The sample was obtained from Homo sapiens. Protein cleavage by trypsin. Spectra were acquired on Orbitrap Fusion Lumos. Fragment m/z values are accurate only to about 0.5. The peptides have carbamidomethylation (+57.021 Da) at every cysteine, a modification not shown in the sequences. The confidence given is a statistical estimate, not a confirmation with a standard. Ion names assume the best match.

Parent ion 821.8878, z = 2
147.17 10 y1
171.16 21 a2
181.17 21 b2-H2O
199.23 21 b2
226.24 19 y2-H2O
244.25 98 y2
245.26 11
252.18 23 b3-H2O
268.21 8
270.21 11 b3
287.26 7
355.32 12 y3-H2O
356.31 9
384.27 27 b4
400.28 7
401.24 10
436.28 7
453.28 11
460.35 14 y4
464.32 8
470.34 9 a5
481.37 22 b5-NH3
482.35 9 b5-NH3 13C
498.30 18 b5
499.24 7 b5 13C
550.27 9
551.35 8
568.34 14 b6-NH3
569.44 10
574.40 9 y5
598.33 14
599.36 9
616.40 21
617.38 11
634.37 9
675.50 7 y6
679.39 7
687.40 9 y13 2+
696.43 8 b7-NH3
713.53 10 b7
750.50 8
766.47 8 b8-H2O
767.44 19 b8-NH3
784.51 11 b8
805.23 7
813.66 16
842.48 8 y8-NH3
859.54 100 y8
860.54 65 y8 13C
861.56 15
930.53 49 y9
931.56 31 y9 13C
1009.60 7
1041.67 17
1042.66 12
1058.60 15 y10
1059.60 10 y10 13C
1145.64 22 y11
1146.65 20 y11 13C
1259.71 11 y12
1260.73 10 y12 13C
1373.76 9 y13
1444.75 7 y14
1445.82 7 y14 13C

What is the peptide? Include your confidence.
PTANNSQAPSTNSEPK
Estimated confidence: 0.99

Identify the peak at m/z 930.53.
m/z: 930.53 | Ion: y9 | Description: the last 9 residues (APSTNSEPK), charge 1+

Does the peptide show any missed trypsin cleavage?
No, none.